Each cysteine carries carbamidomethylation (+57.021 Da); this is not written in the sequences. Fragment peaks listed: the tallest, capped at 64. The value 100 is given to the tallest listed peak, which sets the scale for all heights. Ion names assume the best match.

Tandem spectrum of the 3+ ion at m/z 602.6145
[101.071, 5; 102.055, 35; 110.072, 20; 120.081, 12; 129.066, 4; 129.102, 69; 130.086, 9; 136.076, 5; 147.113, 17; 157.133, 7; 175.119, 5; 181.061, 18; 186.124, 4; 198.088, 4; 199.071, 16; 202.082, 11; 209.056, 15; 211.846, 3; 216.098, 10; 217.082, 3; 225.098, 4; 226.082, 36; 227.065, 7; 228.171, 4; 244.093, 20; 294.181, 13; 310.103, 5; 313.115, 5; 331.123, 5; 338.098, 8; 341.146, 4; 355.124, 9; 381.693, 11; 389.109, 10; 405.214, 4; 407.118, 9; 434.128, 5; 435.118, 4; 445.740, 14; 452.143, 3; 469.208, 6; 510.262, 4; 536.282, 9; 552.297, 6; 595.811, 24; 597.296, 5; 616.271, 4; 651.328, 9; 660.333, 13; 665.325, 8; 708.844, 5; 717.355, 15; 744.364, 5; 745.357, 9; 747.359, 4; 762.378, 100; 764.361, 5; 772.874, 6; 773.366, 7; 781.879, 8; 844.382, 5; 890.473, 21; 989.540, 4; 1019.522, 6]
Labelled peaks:
101.071 → immonium Q
102.055 → a1
120.081 → immonium F
129.102 → y1-H2O
130.086 → y1-NH3
147.113 → y1
199.071 → internal ES-H2O
202.082 → internal SN
216.098 → a2
217.082 → internal ES
226.082 → b2-H2O
227.065 → b2-NH3
228.171 → internal VK
244.093 → b2
294.181 → y2
313.115 → internal NES-H2O
331.123 → internal NES
341.146 → internal PEN
355.124 → b3-H2O
381.693 → y6++
405.214 → y3-NH3
445.740 → y7++
469.208 → internal PENQ
536.282 → y4
552.297 → y9++
595.811 → y10++
616.271 → internal PENQF
651.328 → y11-H2O++
660.333 → y11++
665.325 → y5
708.844 → y12-NH3++
717.355 → y12++
744.364 → y6-H2O
745.357 → y6-NH3
762.378 → y6
772.874 → y13-H2O++
773.366 → y13-NH3++
781.879 → y13++
890.473 → y7
989.540 → y8
Best hit: ENENESNVKPENQFK
Match confidence: 99%
Competing matches: none
Formula: C75H116N22O30; Calculated mass: 1804.8228 Da; Precursor error: -0.6 ppm; Intensity explained: 78%; Protein: Vacuolar protein sorting-associated protein 29 (VPS29, P38759); Taxon: Saccharomyces cerevisiae

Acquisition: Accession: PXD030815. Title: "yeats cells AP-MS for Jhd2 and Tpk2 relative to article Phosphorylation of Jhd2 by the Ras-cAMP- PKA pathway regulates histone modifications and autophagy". Sample origin: Saccharomyces cerevisiae. Sample details: material: affinity-purified protein complexes from cell lysate; medium: YPD rich medium; time: grown to OD600 1.0; extract: anti-FLAG or IgG bead affinity purification, on-bead trypsin digest. The digest was prepared with trypsin. The instrument was Q Exactive HF, and the fragmentation method was HCD.